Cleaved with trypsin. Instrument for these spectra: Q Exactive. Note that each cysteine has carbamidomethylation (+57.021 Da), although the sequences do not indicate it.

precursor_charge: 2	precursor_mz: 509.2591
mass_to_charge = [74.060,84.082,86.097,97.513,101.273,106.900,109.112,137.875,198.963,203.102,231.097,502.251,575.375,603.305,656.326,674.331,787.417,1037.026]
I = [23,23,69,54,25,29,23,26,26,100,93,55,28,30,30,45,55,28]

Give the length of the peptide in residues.
The peptide has 9 residues.

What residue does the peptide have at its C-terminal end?
K (lysine).

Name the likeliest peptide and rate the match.
1. TEIATPEEK | confident, 99%

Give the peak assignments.
74.060: a(1), 84.082: immonium K-NH3, 86.097: immonium L/I, 203.102: a(2), 231.097: b(2), 502.251: y(4), 603.305: y(5), 656.326: y(6)-H2O, 674.331: y(6), 787.417: y(7)

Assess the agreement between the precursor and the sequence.
The expected m/z is 509.2586, making the error +1.0 ppm.

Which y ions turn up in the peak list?
y4, y5, y6 and y7.

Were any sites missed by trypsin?
None present.

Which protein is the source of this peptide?
Enoyl-CoA hydratase/isomerase domain-containing protein (C3747_85g224, A0A2V2WJM7, Trypanosoma cruzi), residues 1083 to 1091 (not unique: other genes encoding it, 3).